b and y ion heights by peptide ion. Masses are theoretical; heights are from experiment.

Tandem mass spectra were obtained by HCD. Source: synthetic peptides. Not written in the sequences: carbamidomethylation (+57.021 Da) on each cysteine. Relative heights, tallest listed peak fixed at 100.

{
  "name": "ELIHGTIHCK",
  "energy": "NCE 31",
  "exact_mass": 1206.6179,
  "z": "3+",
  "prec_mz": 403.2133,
  "Mz": [147.113, 222.605, 243.134, 279.147, 307.143, 329.671, 358.181, 426.711, 444.202, 483.253, 531.263, 539.795, 557.286, 651.346, 658.334, 715.356, 852.414],
  "ab": [7, 19, 4, 5, 49, 3, 17, 100, 53, 12, 8, 4, 12, 1, 6, 37, 3],
  "ann": ["y1", "y3++", "b2", "y4++", "y2", "y5++", "y6++", "y7++", "y3", "y8++", "b9++", "y9++", "y4", "b6", "y5", "y6", "y7"]
}

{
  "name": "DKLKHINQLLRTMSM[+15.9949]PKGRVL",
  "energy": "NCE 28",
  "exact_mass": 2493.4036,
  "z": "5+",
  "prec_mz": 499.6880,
  "Mz": [132.102, 244.129, 311.687, 335.224, 357.213, 368.229, 431.237, 444.293, 468.932, 489.280, 531.308, 545.822, 549.313, 560.319, 587.327, 622.367, 625.022, 670.708, 713.406],
  "ab": [29, 16, 8, 8, 12, 14, 5, 15, 7, 14, 6, 5, 30, 15, 100, 13, 58, 46, 11],
  "ann": ["y1", "b2", "b5++", "y6++", "b3", "b6++", "y11+++", "y4", "y12+++", "b8++", "b13+++", "b9++", "y14+++", "b14+++", "y15+++", "b5", "y16+++", "y17+++", "y18+++"]
}

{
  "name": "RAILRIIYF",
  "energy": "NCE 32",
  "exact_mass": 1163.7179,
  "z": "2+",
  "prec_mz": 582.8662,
  "Mz": [166.086, 228.146, 305.711, 329.150, 341.230, 362.253, 418.795, 454.314, 500.327, 711.419, 824.503, 937.587, 1008.624],
  "ab": [44, 7, 71, 100, 13, 19, 58, 15, 95, 8, 20, 42, 94],
  "ann": ["y1", "b2", "b5++", "y2", "b3", "b6++", "b7++", "b4", "b8++", "y5", "y6", "y7", "y8"]
}

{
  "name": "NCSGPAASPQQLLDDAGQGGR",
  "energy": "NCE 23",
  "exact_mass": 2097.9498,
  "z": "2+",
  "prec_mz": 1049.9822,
  "Mz": [175.119, 232.140, 275.081, 289.162, 362.113, 417.220, 419.134, 474.242, 545.279, 587.224, 658.261, 660.306, 745.293, 775.333, 840.919, 869.429, 888.417, 912.945, 970.405, 992.961, 1001.501, 1098.463, 1129.560, 1211.547, 1257.618, 1324.631, 1354.671, 1439.658, 1441.703, 1512.740, 1554.685, 1625.722, 1680.830],
  "ab": [2, 4, 18, 30, 7, 8, 11, 32, 30, 17, 54, 31, 58, 41, 57, 64, 33, 57, 9, 20, 24, 9, 13, 15, 3, 16, 100, 8, 85, 18, 7, 3, 6],
  "ann": ["y1", "y2", "b2", "y3", "b3", "y4", "b4", "y5", "y6", "b6", "b7", "y7", "b8", "y8", "y17++", "y18++", "y9", "y19++", "b10", "y20++", "y10", "b11", "y11", "b12", "y12", "b13", "y13", "b14", "y14", "y15", "b15", "b16", "y17"]
}

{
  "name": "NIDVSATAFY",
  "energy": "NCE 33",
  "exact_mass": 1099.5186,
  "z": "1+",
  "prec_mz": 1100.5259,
  "Mz": [182.081, 228.134, 329.150, 343.161, 442.230, 501.234, 529.262, 600.299, 659.304, 701.346, 772.384, 919.452],
  "ab": [2, 62, 17, 100, 25, 4, 10, 7, 2, 6, 4, 1],
  "ann": ["y1", "b2", "y2", "b3", "b4", "y4", "b5", "b6", "y6", "b7", "b8", "b9"]
}

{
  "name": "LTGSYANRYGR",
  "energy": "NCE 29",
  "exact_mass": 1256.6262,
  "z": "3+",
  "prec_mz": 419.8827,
  "Mz": [175.119, 215.139, 232.140, 333.178, 368.696, 395.204, 450.228, 493.744, 513.754, 522.255, 522.256, 572.778],
  "ab": [7, 8, 1, 1, 2, 2, 4, 5, 2, 100, 100, 92],
  "ann": ["y1", "b2", "y2", "y5++", "y6++", "y3", "y7++", "y8++", "b9++", "y9++", "b5", "y10++"]
}